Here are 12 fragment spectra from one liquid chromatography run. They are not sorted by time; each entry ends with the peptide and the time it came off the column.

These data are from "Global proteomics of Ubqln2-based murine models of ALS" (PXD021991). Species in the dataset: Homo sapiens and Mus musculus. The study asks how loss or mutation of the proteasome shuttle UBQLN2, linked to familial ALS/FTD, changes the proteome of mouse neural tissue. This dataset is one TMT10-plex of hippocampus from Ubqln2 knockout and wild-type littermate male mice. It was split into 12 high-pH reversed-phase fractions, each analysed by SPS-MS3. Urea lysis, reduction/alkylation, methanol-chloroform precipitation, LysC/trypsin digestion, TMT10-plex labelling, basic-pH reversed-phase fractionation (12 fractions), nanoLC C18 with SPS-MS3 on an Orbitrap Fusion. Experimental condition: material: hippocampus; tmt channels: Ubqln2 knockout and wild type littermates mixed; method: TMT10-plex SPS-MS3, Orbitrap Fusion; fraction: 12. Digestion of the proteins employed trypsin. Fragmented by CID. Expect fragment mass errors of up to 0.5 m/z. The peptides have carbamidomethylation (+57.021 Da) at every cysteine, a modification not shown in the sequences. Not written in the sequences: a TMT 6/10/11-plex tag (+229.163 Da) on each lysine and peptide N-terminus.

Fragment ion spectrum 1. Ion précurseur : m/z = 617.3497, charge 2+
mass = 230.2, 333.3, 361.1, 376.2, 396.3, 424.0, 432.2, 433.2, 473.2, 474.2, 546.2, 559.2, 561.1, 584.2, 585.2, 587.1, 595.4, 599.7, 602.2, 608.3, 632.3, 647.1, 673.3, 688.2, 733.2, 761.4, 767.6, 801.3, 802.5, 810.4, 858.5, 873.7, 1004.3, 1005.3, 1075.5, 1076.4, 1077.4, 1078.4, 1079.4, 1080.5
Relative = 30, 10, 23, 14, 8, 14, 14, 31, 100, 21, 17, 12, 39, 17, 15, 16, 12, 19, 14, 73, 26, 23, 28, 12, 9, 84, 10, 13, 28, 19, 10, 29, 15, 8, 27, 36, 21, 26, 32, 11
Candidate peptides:
#1 MAEAEPK: confident
Assigned peaks: 333.3 (a(1)), 361.1 (b(1)), 376.2 (y(1)), 432.2 (b(2)), 473.2 (y(2)), 474.2 (y(2) iso1), 561.1 (b(3)), 584.2 (y(3)-H2O), 602.2 (y(3)), 608.3 (prec-H2O++), 632.3 (b(4)), 673.3 (y(4)), 761.4 (b(5)), 802.5 (y(5)), 858.5 (b(6)), 873.7 (y(6))
RT (min): 35.6

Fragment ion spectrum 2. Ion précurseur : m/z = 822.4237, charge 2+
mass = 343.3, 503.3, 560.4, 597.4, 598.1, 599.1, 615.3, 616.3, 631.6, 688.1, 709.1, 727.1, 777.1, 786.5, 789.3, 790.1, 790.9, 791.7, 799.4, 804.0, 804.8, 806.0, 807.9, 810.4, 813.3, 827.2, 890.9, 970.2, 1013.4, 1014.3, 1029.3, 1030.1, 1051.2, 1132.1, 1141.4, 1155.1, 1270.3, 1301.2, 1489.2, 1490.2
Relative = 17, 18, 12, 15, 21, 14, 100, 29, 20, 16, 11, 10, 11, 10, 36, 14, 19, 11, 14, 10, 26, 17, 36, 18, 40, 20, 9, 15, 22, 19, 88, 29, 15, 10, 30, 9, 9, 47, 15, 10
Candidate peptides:
#1 LCGAGEPDQLAQR: confident
Assigned peaks: 343.3 (b(1)), 503.3 (b(2)), 560.4 (b(3)), 597.4 (y(5)-H2O), 598.1 (y(5)-NH3), 615.3 (y(5)), 616.3 (y(5) iso1), 688.1 (b(5)), 799.4 (b(6)-H2O), 813.3 (prec-H2O++), 827.2 (y(7)), 1013.4 (y(9)), 1029.3 (b(8)), 1141.4 (y(11)), 1270.3 (b(10)), 1301.2 (y(12))
RT (min): 61.7

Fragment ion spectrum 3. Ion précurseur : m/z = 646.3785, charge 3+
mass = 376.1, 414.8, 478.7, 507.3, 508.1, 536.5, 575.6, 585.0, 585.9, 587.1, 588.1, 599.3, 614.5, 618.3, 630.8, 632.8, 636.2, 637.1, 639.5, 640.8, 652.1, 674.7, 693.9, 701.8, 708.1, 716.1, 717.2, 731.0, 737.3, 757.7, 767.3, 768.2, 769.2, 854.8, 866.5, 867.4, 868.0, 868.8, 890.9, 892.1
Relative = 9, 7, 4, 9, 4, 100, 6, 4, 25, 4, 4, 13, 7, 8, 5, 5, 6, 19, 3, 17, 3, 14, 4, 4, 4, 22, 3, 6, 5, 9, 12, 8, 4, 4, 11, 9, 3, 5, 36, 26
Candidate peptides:
#1 KLQQDVMEMK: confident
Assigned peaks: 376.1 (y(1)), 507.3 (y(2)), 536.5 (b(5)++), 585.9 (b(6)++), 618.3 (y(3)-H2O), 636.2 (y(3)), 716.1 (b(8)++), 767.3 (y(4)), 866.5 (y(5))
RT (min): 100.1

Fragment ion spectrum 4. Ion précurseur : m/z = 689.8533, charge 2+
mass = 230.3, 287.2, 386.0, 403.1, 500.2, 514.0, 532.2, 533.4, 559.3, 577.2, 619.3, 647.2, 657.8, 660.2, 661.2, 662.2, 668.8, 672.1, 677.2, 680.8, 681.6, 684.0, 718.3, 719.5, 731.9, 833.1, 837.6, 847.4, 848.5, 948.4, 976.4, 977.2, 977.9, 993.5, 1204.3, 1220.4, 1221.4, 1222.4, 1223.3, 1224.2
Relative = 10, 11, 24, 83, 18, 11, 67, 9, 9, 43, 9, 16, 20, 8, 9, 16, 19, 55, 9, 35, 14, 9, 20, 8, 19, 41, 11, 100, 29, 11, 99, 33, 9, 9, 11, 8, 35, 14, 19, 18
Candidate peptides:
#1 GVNFAEEPMR: confident
Assigned peaks: 287.2 (b(1)), 386.0 (b(2) or y(3)-NH3), 403.1 (y(3)), 500.2 (b(3)), 532.2 (y(4)), 619.3 (a(4)), 647.2 (b(4)), 661.2 (y(5)), 680.8 (prec-H2O++), 718.3 (b(5)), 719.5 (b(5) iso1), 847.4 (b(6)), 848.5 (b(6) iso1), 948.4 (a(7)), 976.4 (b(7)), 977.2 (b(7) iso1), 993.5 (y(8))
RT (min): 72.4

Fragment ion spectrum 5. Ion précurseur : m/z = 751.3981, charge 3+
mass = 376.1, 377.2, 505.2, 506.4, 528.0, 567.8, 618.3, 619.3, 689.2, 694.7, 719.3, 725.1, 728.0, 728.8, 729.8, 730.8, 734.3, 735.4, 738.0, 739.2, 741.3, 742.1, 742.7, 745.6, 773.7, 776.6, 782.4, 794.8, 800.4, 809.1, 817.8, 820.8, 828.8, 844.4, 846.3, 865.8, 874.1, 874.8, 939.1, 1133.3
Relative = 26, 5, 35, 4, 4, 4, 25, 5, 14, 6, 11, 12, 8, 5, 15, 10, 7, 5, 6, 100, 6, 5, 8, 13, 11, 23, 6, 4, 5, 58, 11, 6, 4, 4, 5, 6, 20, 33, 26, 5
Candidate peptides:
#1 NIASICNMGTNASALEK: confident
Assigned peaks: 376.1 (y(1)), 377.2 (y(1) iso1), 505.2 (y(2)), 506.4 (y(2) iso1), 528.0 (b(3)), 618.3 (y(3)), 619.3 (y(3) iso1), 689.2 (y(4)), 729.8 (b(12)-H2O++), 739.2 (b(12)++), 745.6 (prec-H2O+++), 773.7 (b(13)-H2O++ or b(13)-NH3++), 776.6 (y(5)), 782.4 (b(13)++), 809.1 (b(14)-H2O++), 817.8 (b(14)++), 874.8 (b(15)++), 939.1 (b(16)++), 1133.3 (b(8))
RT (min): 121.9

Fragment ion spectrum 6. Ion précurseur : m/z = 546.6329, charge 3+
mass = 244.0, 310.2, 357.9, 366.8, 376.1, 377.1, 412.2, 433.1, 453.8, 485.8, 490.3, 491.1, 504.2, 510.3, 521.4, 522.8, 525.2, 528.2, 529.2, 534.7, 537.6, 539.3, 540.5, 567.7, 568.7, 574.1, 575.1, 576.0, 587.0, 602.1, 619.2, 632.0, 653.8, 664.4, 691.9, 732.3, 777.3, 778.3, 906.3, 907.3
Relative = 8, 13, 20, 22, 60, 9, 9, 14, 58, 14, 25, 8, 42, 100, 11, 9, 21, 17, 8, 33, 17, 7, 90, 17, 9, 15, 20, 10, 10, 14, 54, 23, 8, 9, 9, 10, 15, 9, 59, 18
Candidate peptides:
#1 SMESIEIDQK: confident
Assigned peaks: 310.2 (y(3)++), 366.8 (y(4)++), 376.1 (y(1)), 377.1 (y(1) iso1), 453.8 (b(6)++), 504.2 (y(2)), 510.3 (b(7)++), 540.5 (prec-H2O+++), 567.7 (b(8)++), 619.2 (y(3)), 632.0 (b(9)++), 732.3 (y(4)), 777.3 (b(5)), 778.3 (b(5) iso1), 906.3 (b(6)), 907.3 (b(6) iso1)
RT (min): 87.4

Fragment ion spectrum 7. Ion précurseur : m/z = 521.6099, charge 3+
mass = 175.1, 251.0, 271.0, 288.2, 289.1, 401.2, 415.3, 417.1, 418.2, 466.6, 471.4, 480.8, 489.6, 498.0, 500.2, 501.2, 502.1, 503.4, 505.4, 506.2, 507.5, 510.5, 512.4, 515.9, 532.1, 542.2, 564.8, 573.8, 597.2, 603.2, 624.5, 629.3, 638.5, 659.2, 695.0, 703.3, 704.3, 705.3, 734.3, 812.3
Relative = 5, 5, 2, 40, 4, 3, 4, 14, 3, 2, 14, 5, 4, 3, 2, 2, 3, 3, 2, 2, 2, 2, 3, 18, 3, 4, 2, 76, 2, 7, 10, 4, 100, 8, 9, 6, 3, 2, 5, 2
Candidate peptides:
#1 RDLSQMADELR: confident
Assigned peaks: 175.1 (y(1)), 251.0 (b(2)++), 288.2 (y(2)), 415.3 (b(5)++), 417.1 (y(3)), 418.2 (y(3) iso1), 480.8 (b(6)++), 501.2 (b(2)), 515.9 (prec-H2O+++), 573.8 (b(8)++), 603.2 (y(5)), 638.5 (b(9)++), 695.0 (b(10)++), 734.3 (y(6))
RT (min): 79.4

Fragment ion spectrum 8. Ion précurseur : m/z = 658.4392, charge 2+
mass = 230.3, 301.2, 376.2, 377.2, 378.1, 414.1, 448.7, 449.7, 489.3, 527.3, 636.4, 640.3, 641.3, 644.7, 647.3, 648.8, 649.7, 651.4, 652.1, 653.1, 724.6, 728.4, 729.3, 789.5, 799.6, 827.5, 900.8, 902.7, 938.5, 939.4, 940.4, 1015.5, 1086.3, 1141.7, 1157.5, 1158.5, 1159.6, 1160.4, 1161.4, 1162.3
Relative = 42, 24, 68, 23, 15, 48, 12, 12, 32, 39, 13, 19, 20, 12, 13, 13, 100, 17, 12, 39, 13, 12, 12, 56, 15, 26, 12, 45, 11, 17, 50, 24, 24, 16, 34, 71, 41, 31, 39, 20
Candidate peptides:
#1 ALINSVIK: confident
Assigned peaks: 301.2 (b(1)), 376.2 (y(1)), 377.2 (y(1) iso1), 414.1 (b(2)), 489.3 (y(2)), 527.3 (b(3)), 641.3 (b(4)), 649.7 (prec-H2O++), 728.4 (b(5)), 789.5 (y(5)), 827.5 (b(6)), 902.7 (y(6)), 940.4 (b(7)), 1015.5 (y(7))
RT (min): 119.4

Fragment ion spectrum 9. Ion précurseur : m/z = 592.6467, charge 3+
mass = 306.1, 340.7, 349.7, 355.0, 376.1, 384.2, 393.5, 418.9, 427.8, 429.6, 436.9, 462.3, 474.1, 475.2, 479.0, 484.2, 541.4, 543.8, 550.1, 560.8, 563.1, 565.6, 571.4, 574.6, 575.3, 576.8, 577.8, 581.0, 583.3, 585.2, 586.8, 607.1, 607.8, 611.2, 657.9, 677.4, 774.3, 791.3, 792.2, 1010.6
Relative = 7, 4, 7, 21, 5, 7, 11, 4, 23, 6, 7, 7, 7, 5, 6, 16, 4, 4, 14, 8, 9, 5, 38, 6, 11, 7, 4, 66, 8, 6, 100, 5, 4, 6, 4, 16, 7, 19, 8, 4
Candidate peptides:
#1 LMHSSSLNNTSISR: confident
Assigned peaks: 306.1 (b(3)++), 349.7 (b(4)++), 393.5 (b(5)++), 427.8 (b(6)-H2O++), 462.3 (y(4)), 474.1 (b(2)), 484.2 (b(7)-H2O++), 550.1 (b(8)++), 563.1 (y(5)), 583.3 (y(11)++ or a(3)), 586.8 (prec-H2O+++), 611.2 (b(3)), 657.9 (b(10)++), 677.4 (y(6)), 791.3 (y(7)), 792.2 (y(7) iso1)
RT (min): 56.2

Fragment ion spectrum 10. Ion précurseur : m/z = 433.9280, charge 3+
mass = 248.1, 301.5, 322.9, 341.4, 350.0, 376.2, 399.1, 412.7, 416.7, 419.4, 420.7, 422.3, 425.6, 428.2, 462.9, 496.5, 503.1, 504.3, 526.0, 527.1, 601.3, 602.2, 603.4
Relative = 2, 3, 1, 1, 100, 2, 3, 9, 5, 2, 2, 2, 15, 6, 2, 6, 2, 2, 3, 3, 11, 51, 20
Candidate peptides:
#1 SGEVPPQK: confident
Assigned peaks: 350.0 (b(5)++ or y(4)++), 376.2 (y(1)), 503.1 (b(3)), 601.3 (y(3)), 602.2 (b(4)), 603.4 (b(4) iso1)
RT (min): 31.1

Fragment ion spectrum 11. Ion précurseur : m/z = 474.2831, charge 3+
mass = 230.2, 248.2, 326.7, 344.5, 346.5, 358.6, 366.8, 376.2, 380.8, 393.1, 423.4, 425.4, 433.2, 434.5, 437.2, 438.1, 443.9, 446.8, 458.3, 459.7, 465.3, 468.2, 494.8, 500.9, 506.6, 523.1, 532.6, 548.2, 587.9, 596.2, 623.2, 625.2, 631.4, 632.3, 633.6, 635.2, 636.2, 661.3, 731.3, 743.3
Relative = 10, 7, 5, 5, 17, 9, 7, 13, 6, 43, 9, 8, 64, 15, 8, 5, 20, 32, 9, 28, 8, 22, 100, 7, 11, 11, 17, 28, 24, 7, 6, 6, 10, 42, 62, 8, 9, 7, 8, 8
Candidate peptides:
#1 RLCTLDGK: probable
Assigned peaks: 376.2 (y(1)), 380.8 (b(4)++), 433.2 (y(2)), 437.2 (b(5)++), 468.2 (prec-H2O+++), 494.8 (b(6)++), 523.1 (b(7)++), 548.2 (y(3)), 631.4 (a(3)), 661.3 (y(4)), 743.3 (b(4)-NH3)
RT (min): 50.0

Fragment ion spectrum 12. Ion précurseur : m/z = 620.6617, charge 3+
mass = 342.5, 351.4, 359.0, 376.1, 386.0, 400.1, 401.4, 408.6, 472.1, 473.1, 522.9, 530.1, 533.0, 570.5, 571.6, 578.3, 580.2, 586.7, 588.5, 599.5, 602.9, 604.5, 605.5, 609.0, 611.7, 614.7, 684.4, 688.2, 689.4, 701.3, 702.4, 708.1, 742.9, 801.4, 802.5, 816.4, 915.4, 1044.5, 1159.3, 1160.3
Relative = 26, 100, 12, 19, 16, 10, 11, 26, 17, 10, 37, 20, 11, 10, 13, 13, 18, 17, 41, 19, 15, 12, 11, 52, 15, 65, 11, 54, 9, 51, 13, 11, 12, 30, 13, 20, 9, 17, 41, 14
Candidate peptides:
#1 CNAIINEDPNNK: confident
Assigned peaks: 351.4 (y(4)++), 376.1 (y(1)), 408.6 (y(5)++), 472.1 (y(2)-H2O), 522.9 (b(7)++), 530.1 (y(7)++), 580.2 (b(8)++), 586.7 (y(8)++), 614.7 (prec-H2O+++), 688.2 (b(4)), 701.3 (y(4)), 702.4 (y(4) iso1), 742.9 (b(11)++), 801.4 (b(5)), 802.5 (b(5) iso1), 816.4 (y(5)), 915.4 (b(6)), 1044.5 (b(7)), 1159.3 (b(8)), 1160.3 (b(8) iso1)
RT (min): 62.3